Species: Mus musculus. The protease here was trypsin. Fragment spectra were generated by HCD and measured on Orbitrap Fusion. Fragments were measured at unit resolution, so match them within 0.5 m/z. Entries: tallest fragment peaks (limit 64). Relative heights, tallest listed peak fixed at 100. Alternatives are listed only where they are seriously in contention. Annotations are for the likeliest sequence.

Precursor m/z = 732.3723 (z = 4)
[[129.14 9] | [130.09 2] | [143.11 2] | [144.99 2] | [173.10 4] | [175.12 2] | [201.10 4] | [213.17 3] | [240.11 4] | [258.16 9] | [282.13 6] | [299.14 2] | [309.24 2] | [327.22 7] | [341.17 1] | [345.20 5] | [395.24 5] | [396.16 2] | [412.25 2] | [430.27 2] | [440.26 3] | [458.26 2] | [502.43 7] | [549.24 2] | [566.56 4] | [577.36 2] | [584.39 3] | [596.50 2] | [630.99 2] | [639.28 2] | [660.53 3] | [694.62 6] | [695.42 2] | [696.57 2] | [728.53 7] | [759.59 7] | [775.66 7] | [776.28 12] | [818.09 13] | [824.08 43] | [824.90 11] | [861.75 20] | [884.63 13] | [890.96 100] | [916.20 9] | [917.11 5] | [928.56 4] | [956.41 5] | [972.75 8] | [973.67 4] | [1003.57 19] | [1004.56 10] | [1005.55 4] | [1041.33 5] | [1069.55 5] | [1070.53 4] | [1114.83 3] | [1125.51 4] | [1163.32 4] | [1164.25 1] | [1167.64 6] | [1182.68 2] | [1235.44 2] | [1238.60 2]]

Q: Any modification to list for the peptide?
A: No, none to report.

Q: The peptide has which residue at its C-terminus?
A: Residue: arginine (R).

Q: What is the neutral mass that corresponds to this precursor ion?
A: Subtract 1.00728 from the m/z and multiply the result by 4: 2925.460 Da.

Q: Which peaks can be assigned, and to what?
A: b2 144.99; y1 175.12; b3-H2O 240.11; b3 258.16; b4-H2O 327.22; b4 345.20; b5 458.26; y9 2+ 502.43; y10 2+ 566.56; b7-H2O 584.39; y11 2+ 630.99; y22 3+ or b23 3+ 824.08; y23 3+ 861.75; y24-H2O 3+ 884.63; y16 2+ 916.20; y17 2+ 972.75; y9 1003.57; y9 isotope 1004.56; y18 2+ 1041.33; y20 2+ 1163.32

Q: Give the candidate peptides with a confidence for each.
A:
1. SGISLGSPFHLTPDQEEKPFTSNKGPR [0.99]

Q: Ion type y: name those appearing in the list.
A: y1, y9, y10, y11, y16, y17, y18, y20 and y23.

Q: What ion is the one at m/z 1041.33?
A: The ion at m/z 1041.33 is y18 2+, corresponding to the last 18 residues (HLTPDQEEKPFTSNKGPR), charge 2+.

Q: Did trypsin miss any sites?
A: n = 1; after K24.

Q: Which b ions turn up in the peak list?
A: b2, b3, b4 and b5.